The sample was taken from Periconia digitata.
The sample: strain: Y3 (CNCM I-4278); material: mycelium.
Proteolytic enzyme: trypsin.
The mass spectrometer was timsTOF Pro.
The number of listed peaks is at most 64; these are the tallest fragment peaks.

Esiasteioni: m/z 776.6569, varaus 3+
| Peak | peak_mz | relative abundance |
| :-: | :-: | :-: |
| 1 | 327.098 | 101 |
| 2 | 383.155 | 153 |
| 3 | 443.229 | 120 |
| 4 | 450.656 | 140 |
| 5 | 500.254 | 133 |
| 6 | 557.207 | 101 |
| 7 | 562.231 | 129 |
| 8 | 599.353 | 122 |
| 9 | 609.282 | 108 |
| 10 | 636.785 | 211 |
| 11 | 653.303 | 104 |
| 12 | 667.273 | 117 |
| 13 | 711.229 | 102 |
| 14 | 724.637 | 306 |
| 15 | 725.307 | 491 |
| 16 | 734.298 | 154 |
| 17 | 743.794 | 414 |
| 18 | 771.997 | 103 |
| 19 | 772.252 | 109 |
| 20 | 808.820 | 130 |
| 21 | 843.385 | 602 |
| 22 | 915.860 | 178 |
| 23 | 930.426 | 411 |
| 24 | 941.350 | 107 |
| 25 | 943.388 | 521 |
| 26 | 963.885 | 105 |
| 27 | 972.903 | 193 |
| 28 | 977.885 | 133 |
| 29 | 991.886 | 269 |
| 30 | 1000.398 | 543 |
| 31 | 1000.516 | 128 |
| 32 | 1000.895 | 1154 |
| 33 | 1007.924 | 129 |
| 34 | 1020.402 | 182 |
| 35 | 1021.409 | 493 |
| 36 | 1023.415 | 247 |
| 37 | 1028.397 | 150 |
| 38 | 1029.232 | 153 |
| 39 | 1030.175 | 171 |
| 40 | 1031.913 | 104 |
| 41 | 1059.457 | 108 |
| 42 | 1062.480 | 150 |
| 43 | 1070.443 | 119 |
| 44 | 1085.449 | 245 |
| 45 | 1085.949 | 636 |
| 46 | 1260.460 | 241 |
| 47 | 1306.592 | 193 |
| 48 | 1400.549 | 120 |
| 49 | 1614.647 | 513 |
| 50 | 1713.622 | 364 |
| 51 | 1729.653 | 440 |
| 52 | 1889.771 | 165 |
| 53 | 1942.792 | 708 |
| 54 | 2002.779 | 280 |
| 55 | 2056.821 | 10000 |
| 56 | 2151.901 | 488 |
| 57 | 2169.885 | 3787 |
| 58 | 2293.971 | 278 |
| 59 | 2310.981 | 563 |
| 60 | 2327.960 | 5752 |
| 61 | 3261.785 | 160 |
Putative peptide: unknown